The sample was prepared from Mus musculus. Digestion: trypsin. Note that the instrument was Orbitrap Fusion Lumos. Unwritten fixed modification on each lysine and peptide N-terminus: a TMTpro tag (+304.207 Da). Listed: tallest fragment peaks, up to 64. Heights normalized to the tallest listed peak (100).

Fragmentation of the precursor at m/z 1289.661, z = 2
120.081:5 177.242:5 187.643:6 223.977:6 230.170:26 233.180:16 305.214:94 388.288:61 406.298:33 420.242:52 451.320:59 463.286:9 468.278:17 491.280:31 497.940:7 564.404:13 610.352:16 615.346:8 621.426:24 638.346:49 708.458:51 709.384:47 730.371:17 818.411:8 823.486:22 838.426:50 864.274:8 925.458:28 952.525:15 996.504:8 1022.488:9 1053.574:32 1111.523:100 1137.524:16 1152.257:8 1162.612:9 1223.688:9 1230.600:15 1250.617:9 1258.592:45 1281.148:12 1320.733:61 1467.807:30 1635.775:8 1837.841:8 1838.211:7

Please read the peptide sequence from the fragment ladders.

For precursor m/z 1289.661 and charge 2+: neutral mass 2577.307 Da.

y series, read from the C-terminus, starting from water plus a proton (19.018):
y1 451.320: +432.302 = K(+304.21)
y2 564.404: +113.084 = L/I
y3 621.426: +57.022 = G
y4 708.458: +87.032 = S
y5 823.486: +115.028 = D
y6 952.525: +129.039 = E
y7 1053.574: +101.049 = T
y9 1223.688: +170.114 = tentatively A + V, or G + L/I, order unknown
y10 1320.733: +97.045 = P
y11 1467.807: +147.074 = F
From the last y ion to the intact peptide (MH+): 1110.51 = unidentified residues

b series from the N-terminal end, starting value H+ (1.007):
b1 420.242: +419.235 = D with the terminal +304.21
b2 491.280: +71.038 = A
b3 638.346: +147.066 = F
b4 709.384: +71.038 = A
b5 838.426: +129.042 = E
b6 925.458: +87.032 = S
b7 996.504: +71.046 = A
b8 1111.523: +115.019 = D
b9 1258.592: +147.069 = F

Result: DAFAESADFP(170.114 Da)TEDSGLK, incomplete where a mass is shown. I and L are not distinguished.

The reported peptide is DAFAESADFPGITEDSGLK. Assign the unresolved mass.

170.114 = GI (calculated 170.106)
The peptide's calculated mass is 2577.310 Da.

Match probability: 99%
Assigned peaks: 120.081 imm F, 305.214 tag ion, 420.242 b1, 451.320 y1, 463.286 a2, 491.280 b2, 564.404 y2, 610.352 a3, 621.426 y3, 638.346 b3, 708.458 y4, 709.384 b4, 823.486 y5, 838.426 b5, 925.458 b6, 952.525 y6, 996.504 b7, 1053.574 y7, 1111.523 b8, 1223.688 y9, 1230.600 a9, 1258.592 b9, 1281.148 precursor-NH3++, 1320.733 y10, 1467.807 y11